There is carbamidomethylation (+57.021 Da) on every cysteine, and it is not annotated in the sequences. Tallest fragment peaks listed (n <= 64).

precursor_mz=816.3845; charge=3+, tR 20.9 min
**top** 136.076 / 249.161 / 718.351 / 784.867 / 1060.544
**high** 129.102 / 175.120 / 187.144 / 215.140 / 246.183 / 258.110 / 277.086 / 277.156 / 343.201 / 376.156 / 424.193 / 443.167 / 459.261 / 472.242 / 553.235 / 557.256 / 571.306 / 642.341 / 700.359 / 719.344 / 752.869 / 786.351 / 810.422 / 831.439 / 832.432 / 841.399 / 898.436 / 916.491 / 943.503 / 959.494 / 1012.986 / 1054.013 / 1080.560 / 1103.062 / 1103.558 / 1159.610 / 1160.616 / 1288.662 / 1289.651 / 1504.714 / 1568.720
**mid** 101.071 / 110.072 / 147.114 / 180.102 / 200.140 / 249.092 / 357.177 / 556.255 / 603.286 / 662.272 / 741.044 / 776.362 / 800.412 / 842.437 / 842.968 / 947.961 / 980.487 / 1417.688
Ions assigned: {"147.114": "y_1", "246.183": "y_2", "642.341": "y_5", "943.503": "y_8", "1080.560": "y_9", "1568.720": "y_13", "784.867": "y_13^2", "841.399": "y_14^2", "898.436": "y_15^2", "947.961": "y_16^2", "277.156": "b_2", "424.193": "b_3", "553.235": "b_4", "129.102": "y_1-H2O", "752.869": "y_13-CH4SO^2", "776.362": "y_13-NH3^2", "249.161": "a_2", "376.156": "int M[Oxidation]EV", "110.072": "imm. H", "136.076": "imm. Y"}
Proposed peptide: YLM[Oxidation]EVNLPDEM[Oxidation]HSLTCHVVK, 0.99
Mods: oxidation on M3 and oxidation on M11
Precursor error: -0.6 ppm
Explained intensity: 39%
Cleavages seen: 11 of 19
Source protein: TATA box-binding protein-associated factor RNA polymerase I subunit B (TAF1B, Q53T94)
Neutral mass: 2446.132 Da

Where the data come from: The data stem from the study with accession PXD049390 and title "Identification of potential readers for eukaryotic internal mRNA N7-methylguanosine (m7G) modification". The sample is from Homo sapiens. The sample: strain: HepG2; material: cell lysate; extract: biotinylated RNA probe streptavidin pull-down; fraction: gel band 04. Digestion was done with trypsin. The spectra were recorded on Orbitrap Fusion Lumos.